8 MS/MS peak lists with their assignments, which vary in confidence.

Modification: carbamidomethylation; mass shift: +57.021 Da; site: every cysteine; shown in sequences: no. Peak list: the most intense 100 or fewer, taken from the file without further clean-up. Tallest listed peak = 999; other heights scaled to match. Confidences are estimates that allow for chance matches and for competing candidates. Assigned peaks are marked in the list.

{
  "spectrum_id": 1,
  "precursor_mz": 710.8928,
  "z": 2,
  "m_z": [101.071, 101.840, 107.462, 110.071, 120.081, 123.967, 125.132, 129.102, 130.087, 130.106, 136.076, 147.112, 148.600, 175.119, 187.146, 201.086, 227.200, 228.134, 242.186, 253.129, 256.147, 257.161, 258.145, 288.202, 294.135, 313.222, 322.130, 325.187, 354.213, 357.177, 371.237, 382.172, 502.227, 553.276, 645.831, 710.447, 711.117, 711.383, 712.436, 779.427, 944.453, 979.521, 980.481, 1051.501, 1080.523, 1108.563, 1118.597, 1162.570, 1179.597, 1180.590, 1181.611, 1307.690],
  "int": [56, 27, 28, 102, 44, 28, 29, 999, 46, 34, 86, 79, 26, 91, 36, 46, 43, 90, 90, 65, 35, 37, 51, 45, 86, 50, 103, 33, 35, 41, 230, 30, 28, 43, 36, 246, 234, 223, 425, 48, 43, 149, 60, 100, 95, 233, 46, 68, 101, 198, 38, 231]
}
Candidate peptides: no reliable match
Precursor neutral mass: 1419.771 Da

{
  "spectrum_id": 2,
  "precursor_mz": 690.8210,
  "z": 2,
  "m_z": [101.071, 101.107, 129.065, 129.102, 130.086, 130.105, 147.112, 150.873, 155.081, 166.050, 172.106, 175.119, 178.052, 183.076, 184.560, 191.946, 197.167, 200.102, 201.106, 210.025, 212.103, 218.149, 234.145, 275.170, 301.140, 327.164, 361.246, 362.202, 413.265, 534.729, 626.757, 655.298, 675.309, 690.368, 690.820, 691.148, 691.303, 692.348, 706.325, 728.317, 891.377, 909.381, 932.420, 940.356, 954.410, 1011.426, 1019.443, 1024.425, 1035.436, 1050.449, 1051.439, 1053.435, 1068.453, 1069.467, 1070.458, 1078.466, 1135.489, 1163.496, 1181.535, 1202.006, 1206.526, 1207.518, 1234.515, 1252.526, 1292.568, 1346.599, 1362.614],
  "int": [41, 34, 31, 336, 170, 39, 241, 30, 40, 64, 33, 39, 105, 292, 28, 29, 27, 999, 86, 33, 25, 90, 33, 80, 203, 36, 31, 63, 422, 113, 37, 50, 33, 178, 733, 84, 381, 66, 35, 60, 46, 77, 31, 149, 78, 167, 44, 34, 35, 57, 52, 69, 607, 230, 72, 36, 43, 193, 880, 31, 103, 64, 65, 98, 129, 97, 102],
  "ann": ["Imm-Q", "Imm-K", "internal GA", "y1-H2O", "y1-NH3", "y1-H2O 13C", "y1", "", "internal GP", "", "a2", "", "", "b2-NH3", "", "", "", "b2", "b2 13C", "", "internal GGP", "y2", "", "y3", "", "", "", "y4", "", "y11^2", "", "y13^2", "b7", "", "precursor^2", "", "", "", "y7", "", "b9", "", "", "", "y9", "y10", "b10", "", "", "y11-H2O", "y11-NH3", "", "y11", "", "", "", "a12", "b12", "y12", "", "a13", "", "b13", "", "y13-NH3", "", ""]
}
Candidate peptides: {"AQIGGPESEQSGAK with a sodium ion in place of a proton (+21.982 Da) (unlocalised)": 0.90}
From protein: Heat shock protein beta-1 (Hspb1, P42930)
Position in protein: 193-206
Organism: Rattus norvegicus
Precursor neutral mass: 1379.627 Da

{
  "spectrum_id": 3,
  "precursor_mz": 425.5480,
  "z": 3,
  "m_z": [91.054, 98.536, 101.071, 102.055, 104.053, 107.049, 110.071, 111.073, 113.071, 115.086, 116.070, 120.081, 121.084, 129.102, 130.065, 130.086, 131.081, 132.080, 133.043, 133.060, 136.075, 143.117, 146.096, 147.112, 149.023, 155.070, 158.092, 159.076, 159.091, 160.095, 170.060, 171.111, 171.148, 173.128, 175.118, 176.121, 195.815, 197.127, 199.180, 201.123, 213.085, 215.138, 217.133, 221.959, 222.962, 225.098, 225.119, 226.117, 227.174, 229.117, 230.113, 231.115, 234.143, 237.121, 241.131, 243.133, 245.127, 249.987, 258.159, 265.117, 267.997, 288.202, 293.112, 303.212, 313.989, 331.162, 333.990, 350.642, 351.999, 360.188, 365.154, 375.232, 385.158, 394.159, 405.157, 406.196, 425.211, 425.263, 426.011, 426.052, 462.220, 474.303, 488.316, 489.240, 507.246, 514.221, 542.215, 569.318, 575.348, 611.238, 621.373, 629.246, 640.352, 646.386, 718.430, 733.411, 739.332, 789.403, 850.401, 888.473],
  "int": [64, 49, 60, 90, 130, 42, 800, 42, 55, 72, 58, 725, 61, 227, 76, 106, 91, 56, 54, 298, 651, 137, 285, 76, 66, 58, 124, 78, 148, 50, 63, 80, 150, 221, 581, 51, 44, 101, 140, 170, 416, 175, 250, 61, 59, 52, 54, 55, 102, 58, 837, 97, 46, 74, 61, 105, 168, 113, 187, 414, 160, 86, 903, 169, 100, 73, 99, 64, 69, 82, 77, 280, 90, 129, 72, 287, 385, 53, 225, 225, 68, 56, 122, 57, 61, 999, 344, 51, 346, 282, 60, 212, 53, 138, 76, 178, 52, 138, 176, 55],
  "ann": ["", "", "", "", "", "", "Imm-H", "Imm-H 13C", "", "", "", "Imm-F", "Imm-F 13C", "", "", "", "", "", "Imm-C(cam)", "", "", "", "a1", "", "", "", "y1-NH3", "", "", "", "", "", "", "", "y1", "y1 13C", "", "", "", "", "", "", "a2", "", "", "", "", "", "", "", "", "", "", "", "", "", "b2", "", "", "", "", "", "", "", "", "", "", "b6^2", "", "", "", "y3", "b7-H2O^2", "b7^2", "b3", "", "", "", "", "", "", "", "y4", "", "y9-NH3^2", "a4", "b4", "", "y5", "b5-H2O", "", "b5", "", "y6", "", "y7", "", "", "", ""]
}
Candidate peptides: {"(+26.02)-FACHSASLTVR": 0.85}
From protein: Non-POU domain-containing octamer-binding protein (Nono, Q5FVM4)
Position in protein: 148-158
Organism: Rattus norvegicus
Precursor neutral mass: 1273.622 Da
Stretches of unproven order: F1-A2, T9-V10

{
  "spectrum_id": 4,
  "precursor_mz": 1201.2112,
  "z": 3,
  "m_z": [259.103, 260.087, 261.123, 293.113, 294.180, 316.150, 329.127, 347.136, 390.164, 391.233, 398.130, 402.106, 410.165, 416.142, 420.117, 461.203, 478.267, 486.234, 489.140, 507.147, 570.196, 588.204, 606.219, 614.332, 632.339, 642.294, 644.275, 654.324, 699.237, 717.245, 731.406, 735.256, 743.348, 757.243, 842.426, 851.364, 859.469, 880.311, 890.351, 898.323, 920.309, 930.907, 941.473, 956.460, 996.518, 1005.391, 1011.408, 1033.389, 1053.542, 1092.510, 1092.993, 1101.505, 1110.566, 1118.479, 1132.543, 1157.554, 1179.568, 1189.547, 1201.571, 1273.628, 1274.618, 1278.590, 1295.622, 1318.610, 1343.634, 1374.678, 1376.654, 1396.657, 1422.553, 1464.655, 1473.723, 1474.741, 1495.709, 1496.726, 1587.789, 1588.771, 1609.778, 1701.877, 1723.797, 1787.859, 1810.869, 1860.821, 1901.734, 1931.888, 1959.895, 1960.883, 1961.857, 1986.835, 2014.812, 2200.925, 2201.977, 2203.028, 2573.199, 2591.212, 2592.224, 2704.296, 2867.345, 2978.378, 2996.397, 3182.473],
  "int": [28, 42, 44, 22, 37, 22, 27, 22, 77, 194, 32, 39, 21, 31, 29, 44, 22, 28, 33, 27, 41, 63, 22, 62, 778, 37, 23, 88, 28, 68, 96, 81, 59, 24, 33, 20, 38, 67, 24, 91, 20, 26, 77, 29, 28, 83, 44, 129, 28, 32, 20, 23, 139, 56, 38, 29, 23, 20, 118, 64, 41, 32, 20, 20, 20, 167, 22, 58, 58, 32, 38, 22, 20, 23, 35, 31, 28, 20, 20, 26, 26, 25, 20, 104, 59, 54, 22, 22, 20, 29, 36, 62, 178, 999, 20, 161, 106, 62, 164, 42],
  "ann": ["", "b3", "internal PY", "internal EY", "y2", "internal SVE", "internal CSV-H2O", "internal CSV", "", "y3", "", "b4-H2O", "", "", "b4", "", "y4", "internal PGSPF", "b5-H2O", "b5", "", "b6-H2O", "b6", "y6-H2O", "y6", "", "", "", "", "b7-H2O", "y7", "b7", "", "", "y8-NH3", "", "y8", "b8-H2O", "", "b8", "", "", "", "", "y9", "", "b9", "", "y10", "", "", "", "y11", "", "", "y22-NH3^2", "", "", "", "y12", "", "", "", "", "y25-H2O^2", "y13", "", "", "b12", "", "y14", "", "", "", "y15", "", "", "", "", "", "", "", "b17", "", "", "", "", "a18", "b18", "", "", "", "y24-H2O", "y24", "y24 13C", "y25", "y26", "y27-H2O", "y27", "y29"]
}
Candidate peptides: {"DGSCSVEYIPYEAGTYSLNVTYGGHQVPGSPFK with a sodium ion in place of a proton (+21.982 Da); the site is not settled": 0.90}
From protein: Filamin A (Flna, A0A8I5ZV49)
Position in protein: 1407-1439
Organism: Rattus norvegicus
Precursor neutral mass: 3600.612 Da

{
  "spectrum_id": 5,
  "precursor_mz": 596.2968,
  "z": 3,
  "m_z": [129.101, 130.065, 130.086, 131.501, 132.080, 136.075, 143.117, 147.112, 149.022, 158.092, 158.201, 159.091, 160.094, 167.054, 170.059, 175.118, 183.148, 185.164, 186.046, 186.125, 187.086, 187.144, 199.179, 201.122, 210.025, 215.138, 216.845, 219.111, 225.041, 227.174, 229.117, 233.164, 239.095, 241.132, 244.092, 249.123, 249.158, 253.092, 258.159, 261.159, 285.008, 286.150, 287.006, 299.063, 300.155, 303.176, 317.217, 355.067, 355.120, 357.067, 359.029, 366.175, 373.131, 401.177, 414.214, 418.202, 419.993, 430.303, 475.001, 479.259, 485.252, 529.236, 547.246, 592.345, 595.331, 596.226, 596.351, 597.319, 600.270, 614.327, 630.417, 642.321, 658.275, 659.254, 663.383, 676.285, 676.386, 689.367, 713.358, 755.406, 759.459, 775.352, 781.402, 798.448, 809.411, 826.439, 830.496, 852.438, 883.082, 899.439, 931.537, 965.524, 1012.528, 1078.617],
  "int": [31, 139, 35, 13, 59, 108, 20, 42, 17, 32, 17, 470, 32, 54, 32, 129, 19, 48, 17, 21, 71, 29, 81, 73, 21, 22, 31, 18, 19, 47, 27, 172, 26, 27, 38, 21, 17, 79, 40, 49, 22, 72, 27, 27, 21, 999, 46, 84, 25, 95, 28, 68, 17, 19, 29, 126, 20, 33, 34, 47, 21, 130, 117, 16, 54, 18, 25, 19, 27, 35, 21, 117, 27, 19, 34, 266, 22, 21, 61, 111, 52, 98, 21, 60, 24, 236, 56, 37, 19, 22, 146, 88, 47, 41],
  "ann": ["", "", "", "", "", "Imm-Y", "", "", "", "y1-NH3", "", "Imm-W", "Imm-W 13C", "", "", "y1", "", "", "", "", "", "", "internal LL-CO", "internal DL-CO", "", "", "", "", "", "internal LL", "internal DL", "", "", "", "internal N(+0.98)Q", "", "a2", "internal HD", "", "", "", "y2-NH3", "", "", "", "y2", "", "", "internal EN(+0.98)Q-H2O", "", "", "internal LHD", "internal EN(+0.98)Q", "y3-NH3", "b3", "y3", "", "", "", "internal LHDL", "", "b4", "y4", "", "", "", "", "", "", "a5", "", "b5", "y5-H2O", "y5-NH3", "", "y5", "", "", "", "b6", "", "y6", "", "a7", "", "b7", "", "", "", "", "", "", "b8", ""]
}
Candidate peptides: {"YLHDLLAWVEEN(+0.98)QR": 0.99}
From protein: Plectin (Plec, P30427)
Position in protein: 664-677
Organism: Rattus norvegicus
Precursor neutral mass: 1785.869 Da
Stretches of unproven order: Y1-H3

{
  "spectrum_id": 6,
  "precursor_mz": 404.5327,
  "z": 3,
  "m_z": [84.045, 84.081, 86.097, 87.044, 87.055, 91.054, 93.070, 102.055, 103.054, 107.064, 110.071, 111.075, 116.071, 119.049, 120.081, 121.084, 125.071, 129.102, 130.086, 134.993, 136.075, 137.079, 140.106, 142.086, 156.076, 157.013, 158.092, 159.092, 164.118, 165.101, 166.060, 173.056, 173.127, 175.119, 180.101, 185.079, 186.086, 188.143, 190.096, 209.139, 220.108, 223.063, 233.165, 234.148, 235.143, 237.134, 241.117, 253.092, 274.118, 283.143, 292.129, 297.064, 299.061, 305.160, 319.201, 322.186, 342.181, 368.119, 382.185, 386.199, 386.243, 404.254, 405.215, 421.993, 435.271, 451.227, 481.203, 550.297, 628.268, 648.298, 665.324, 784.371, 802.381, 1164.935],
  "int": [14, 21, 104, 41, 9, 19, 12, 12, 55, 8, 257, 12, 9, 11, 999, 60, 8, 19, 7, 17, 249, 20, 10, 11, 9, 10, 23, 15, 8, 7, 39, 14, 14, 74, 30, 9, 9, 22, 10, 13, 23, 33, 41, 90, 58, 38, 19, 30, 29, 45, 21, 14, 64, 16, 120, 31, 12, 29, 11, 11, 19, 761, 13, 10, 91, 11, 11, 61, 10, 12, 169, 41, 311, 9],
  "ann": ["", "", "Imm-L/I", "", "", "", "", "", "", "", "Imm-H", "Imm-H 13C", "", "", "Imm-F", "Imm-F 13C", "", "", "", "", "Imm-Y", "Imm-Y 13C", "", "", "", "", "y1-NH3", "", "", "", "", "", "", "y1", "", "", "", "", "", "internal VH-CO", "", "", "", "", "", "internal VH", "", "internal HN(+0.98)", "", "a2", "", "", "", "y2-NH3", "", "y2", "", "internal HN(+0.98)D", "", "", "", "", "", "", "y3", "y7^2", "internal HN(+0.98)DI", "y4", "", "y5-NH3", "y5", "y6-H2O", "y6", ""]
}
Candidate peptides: {"FYVHN(+0.98)DIFR": 0.99}
From protein: Ras GTPase-activating protein-binding protein 1 (G3bp1, D3ZYS7)
Position in protein: 124-132
Organism: Rattus norvegicus
Precursor neutral mass: 1210.576 Da
Stretches of unproven order: F1-Y2

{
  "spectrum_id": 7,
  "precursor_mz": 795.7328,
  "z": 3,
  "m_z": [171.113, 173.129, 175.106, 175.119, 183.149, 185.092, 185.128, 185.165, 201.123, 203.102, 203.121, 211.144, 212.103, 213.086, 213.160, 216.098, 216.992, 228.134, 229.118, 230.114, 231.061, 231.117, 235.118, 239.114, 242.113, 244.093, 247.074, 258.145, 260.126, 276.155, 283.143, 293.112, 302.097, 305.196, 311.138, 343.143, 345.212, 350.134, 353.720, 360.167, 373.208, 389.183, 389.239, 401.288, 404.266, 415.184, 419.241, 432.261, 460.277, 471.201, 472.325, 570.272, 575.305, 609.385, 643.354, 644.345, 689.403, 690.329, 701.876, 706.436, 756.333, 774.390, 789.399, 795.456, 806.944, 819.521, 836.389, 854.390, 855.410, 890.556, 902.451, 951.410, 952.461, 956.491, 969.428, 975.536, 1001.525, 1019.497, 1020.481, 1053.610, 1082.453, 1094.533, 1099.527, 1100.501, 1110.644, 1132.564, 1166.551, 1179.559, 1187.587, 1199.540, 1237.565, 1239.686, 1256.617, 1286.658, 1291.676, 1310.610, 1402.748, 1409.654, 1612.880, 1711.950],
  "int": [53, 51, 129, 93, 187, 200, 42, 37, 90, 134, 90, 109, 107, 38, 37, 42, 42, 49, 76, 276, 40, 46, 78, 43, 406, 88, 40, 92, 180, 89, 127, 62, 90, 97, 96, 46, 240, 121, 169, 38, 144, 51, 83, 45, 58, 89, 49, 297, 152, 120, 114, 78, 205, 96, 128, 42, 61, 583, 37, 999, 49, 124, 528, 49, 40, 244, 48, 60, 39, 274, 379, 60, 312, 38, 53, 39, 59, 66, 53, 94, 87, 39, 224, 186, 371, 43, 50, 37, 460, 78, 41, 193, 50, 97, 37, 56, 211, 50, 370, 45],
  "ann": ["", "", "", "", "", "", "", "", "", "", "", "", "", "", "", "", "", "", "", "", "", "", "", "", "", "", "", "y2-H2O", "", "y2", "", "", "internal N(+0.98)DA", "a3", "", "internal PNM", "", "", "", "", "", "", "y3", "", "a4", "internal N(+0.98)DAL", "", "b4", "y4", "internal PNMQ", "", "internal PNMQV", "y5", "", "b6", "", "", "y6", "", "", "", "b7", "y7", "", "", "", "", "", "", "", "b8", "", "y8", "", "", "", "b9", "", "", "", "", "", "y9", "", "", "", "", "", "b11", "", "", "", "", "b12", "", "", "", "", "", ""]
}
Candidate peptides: {"KGFVPNMQVEGVFYVN(+0.98)DALEK": 0.99}
From protein: RNA-splicing ligase RtcB homolog (Rtcb, Q6AYT3)
Position in protein: 24-44
Organism: Rattus norvegicus
Precursor neutral mass: 2384.177 Da
Stretches of unproven order: K1-V4, P5-N6, E10-G11, E20-K21

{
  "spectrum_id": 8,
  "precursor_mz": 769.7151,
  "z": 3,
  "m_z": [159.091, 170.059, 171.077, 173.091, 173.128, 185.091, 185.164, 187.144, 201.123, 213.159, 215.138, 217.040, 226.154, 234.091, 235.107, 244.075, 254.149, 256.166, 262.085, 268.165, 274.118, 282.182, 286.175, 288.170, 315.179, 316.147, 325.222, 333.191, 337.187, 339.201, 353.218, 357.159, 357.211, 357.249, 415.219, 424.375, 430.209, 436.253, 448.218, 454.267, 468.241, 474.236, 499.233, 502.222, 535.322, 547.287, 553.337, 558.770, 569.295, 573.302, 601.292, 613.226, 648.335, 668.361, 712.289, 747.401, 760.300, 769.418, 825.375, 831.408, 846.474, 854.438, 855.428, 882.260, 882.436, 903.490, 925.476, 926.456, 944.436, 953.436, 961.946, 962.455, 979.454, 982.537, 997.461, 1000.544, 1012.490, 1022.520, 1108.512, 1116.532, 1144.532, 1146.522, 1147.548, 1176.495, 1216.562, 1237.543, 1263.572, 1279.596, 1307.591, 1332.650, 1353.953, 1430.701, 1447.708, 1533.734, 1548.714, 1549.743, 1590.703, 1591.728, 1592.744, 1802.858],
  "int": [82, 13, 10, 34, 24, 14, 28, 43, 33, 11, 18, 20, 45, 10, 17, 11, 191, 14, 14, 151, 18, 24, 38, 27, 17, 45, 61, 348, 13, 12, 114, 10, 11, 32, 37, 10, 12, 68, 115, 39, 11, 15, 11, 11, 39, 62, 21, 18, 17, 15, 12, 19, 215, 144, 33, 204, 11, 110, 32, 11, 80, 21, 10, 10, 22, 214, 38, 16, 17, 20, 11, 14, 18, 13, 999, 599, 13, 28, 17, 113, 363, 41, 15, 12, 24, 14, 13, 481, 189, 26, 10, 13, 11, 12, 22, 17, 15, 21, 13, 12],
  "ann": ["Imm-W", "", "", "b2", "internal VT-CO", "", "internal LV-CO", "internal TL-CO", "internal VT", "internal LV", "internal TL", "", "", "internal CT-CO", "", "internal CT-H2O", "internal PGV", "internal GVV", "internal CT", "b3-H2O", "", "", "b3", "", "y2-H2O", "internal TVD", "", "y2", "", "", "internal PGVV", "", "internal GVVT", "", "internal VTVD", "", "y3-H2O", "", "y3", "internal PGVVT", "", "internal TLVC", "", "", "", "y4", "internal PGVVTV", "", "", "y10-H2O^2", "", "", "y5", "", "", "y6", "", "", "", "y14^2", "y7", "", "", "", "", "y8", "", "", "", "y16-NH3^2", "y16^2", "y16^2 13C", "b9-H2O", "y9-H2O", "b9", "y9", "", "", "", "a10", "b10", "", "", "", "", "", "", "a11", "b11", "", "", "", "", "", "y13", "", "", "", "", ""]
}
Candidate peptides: {"ATLVCTITDFYPGVVTVDWK with a sodium ion in place of a proton (+21.982 Da) (unlocalised)": 0.90}
Precursor neutral mass: 2306.123 Da

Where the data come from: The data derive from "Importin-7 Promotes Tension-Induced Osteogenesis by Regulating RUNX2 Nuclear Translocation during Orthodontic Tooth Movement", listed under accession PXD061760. Origin (species): Rattus norvegicus. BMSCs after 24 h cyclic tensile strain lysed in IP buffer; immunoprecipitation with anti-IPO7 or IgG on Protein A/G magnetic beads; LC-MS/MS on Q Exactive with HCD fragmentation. Proteolysis was carried out with trypsin. The experiment used Q Exactive as its mass spectrometer. Note that fragments of known charge are reported as if singly charged.